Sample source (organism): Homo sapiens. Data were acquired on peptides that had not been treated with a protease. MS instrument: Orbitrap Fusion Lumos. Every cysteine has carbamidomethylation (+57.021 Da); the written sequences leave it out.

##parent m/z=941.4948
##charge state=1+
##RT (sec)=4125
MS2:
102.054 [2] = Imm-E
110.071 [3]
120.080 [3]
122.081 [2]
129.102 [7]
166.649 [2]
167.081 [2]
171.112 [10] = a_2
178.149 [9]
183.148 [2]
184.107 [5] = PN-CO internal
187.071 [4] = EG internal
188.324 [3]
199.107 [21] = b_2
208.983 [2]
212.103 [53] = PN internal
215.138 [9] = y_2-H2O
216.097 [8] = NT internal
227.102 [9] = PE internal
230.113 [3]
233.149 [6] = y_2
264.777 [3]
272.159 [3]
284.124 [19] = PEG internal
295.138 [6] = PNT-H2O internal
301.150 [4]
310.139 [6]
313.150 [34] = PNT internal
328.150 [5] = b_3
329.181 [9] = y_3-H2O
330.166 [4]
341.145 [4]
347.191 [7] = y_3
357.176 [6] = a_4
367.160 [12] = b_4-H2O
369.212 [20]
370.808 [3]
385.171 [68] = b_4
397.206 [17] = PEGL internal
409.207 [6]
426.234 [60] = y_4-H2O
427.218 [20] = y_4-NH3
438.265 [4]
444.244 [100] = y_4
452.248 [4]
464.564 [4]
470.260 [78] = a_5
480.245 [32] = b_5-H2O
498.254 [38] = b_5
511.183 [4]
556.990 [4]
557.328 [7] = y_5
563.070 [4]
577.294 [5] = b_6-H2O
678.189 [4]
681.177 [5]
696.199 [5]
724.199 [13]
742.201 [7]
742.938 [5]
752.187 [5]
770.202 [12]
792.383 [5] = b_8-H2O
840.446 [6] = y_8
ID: TPEGLPNTL (prob. 99%)
Modifications: none | Molecular formula: C41H68N10O15 | Theoretical neutral mass: 940.4866 Da | Bonds covered: 7 of 8 | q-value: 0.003 | From protein: Tyrosine-protein kinase BAZ1B (BAZ1B, Q9UIG0) | Taxon: Homo sapiens | Residues whose order the peaks leave open: T8-L9